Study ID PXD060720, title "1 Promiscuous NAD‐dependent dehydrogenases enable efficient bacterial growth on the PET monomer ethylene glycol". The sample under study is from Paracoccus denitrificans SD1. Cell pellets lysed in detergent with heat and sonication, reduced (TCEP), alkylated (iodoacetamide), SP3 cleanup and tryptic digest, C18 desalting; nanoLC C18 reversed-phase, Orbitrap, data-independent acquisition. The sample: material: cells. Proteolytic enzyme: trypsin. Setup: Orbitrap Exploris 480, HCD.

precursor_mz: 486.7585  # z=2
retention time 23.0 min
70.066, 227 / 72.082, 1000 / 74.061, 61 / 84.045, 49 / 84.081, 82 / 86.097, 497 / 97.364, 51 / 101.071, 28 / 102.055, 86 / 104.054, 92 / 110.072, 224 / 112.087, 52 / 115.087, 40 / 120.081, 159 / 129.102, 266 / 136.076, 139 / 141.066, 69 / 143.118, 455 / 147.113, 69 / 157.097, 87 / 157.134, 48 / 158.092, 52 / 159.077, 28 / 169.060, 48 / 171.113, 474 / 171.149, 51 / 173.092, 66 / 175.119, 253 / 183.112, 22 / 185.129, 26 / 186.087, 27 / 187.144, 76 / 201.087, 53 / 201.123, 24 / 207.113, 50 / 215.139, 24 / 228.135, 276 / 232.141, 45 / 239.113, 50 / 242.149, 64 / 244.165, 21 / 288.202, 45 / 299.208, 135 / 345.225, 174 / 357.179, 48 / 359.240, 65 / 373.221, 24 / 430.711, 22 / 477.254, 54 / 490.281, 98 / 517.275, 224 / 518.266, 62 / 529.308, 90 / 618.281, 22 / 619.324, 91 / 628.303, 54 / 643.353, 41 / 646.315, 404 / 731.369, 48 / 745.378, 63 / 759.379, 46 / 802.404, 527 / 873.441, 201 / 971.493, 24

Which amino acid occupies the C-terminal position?
R = arginine.

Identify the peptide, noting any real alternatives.
VAGVEGDIGR, 0.99

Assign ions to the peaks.
72.082	Imm-V
84.045	Imm-E-H2O
86.097	Imm-L/I
102.055	Imm-E
112.087	Imm-R-NH3
129.102	internal GV-CO
143.118	a2+
157.097	internal GV
158.092	y1-NH3+
171.113	b2+
175.119	y1+
228.135	b3+
232.141	y2+
345.225	y3+
357.179	internal AGVE
517.275	y5+
646.315	y6+
745.378	y7+
802.404	y8+
873.441	y9+